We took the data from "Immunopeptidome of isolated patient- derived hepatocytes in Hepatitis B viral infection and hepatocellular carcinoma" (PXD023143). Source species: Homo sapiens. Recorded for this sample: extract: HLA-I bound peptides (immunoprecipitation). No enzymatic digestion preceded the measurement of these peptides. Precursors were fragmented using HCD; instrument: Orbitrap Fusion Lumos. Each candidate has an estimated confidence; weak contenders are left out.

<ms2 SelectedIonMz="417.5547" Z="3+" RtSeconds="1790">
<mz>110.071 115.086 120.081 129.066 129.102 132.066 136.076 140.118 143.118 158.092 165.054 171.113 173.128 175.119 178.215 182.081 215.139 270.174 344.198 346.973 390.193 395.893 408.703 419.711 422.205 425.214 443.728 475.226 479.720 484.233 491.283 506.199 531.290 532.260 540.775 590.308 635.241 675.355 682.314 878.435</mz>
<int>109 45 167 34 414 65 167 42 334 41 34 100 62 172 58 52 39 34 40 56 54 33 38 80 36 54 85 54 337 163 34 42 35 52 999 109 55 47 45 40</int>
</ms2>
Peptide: AVLERQESYR
Reliability: confident, 99%
Mods: none
Formula: C53H87N17O18
Cleavages seen: 7 of 9
Protein's organism: Homo sapiens
Interpreted peaks: {"immonium Y": 136.076, "a2": 143.118, "y1-17": 158.092, "b2": 171.113, "y1": 175.119, "y6^2": 419.711, "y3": 425.214, "y7-18^2": 475.226, "y7^2": 484.233, "y8-17^2": 532.260, "y8^2": 540.775, "y9^2": 590.308, "y5": 682.314}